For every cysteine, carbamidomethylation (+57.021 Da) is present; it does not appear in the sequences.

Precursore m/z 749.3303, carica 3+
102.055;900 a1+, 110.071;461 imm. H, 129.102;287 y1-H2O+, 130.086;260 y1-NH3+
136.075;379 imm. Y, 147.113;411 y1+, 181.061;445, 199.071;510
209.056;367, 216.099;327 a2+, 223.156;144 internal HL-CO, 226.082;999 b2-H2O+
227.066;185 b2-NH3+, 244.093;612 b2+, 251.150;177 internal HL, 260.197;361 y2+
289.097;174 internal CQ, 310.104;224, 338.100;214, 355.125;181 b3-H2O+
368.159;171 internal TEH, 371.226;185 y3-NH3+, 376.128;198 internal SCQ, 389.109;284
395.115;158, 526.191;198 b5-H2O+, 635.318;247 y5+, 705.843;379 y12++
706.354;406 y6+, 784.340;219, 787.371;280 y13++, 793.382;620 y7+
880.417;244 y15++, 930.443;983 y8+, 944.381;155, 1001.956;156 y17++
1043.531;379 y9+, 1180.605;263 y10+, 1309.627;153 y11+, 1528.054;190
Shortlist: {"ENENGEYTEHLHSASCQIK": "firm"}
Modifications: only the fixed ones
Formula: C92H140N28O36S
Calculated monoisotopic mass: 2244.9706 Da

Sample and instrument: MS2 fragmentation method: HCD. The peptides are synthetic standards.